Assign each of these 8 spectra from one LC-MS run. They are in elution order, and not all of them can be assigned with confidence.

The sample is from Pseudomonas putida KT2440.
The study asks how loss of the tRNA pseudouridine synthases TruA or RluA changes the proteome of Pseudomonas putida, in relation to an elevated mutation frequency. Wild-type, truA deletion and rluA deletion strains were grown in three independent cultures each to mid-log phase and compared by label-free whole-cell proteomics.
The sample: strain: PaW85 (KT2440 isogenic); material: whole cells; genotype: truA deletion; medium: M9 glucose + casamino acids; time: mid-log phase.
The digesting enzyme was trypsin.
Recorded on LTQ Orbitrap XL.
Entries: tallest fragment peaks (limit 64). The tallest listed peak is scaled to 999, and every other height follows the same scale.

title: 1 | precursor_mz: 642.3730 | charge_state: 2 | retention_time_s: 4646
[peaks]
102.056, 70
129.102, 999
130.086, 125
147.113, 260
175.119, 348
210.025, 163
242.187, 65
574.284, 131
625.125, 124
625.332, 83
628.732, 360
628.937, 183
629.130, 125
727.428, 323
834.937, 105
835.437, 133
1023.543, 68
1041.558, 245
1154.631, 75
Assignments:
mz,ion
102.056,imm. E
129.102,y1-H2O
130.086,y1-NH3
147.113,y1
242.187,b2
727.428,y7
1023.543,b10
1041.558,y10
1154.631,y11
First choice: KLGEQPVAEALK picked at isotope +1 - probable

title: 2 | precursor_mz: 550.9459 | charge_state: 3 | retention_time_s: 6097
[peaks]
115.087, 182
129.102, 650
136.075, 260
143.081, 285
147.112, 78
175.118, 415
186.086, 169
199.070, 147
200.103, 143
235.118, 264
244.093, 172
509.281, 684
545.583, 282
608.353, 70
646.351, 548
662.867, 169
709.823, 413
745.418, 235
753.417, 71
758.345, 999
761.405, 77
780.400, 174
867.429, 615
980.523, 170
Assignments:
mz,ion
129.102,y1-H2O
147.112,y1
509.281,y4
608.353,y5
780.400,y7
867.429,y8
980.523,y9
First choice: DGINAAQLSGDVPQHK picked at isotope +1 - probable

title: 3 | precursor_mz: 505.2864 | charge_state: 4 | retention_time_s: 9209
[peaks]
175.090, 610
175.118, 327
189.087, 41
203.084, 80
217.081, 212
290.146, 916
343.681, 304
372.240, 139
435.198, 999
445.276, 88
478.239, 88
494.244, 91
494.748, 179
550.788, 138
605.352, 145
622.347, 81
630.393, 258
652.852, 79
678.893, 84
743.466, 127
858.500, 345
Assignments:
mz,ion
175.090,a2
203.084,b2
372.240,y7²⁺
445.276,y4
605.352,y18³⁺
622.347,y13²⁺
630.393,y6
678.893,y14²⁺
743.466,y7
858.500,y8
First choice: AMSELKLGAASVDLGKLANK picked at isotope +2 - probable

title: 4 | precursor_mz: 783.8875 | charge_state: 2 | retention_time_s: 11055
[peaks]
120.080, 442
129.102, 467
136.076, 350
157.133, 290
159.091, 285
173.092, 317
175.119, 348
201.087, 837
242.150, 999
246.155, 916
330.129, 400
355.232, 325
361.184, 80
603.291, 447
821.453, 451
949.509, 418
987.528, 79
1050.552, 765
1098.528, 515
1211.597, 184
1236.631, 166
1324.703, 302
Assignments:
mz,ion
120.080,imm. F
159.091,imm. W
173.092,a2
175.119,y1
201.087,b2
246.155,y2
330.129,b3
361.184,y3
821.453,y7
949.509,y8
1050.552,y9
1236.631,y10
First choice: AEEWTQSFILDAR picked at isotope +1 - confident

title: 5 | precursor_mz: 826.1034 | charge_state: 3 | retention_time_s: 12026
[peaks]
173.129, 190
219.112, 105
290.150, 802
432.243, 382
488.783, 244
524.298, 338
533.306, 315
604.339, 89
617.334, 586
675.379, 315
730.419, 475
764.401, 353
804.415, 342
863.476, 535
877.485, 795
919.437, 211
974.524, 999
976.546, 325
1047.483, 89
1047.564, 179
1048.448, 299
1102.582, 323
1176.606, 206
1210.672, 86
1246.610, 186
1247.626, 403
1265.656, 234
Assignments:
mz,ion
432.243,b9²⁺
488.783,b10²⁺
524.298,b11²⁺
533.306,y5
604.339,y6
675.379,y7
764.401,b8
804.415,y8
863.476,b9
974.524,y10
976.546,b10
1102.582,y11
1210.672,b12
1247.626,y12-H2O
1265.656,y12
First choice: HVVQTAAGVLAYYQGLEAAGTLSR picked at isotope +1 - probable

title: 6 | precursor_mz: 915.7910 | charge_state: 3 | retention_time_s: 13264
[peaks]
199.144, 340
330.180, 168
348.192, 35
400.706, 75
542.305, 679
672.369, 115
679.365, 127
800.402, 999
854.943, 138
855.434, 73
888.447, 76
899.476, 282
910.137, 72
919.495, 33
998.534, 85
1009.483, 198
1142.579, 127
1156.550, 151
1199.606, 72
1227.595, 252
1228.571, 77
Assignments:
mz,ion
199.144,b2
400.706,y6²⁺
800.402,y6
899.476,y7
998.534,y8
First choice: VVLSGGPTGIMQSC(cam)MDLVVPYIHDR picked at isotope +1 - possible; VVLSGGPTGIM(ox)QAC(cam)MDLVVPYIHDR picked at isotope +1 - unlikely
Another sequence also explains some of the peaks.

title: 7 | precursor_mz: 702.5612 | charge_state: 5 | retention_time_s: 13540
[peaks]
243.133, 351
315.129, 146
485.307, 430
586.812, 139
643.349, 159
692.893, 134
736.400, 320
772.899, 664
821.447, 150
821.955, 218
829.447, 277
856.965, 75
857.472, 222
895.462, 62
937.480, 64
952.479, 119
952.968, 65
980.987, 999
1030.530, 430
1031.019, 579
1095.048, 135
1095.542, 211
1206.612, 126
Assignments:
mz,ion
243.133,internal-LE
315.129,b3
485.307,y5
586.812,y11²⁺
643.349,y12²⁺
692.893,y13²⁺
772.899,y14²⁺
829.447,y15²⁺
952.479,y17²⁺
980.987,y18²⁺
1030.530,y19²⁺
1095.048,y20²⁺
1095.542,y20²⁺ iso1
1206.612,b12
First choice: GEQLLHPSGSTVLEVGDMLC(cam)VIGHEHNLPALGK picked at isotope +1 - probable

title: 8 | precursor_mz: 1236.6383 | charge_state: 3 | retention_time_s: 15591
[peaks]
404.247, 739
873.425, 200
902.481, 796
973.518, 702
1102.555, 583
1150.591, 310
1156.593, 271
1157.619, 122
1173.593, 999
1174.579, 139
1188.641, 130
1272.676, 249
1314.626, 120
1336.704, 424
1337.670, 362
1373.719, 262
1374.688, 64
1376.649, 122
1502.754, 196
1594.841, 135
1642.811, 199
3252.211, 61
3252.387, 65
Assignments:
mz,ion
404.247,y4
873.425,b10
902.481,y9
973.518,y10
1102.555,y11
1156.593,b13
1173.593,y12
1272.676,y13
1373.719,y14
1502.754,b17
First choice: M(ox)AALEGGVGALAVASGMAAITYAIQTVAEAGDNIVSVAK picked at isotope +1 - possible; M(ox)AALEGGVGALAVASGMAAITYAIQ(deam)TVAEAGDNIVSVAK - unlikely; MAALEGGVGALAVASGM(ox)AAITYAIQTVAEAGDNIVSVAK picked at isotope +1 - unlikely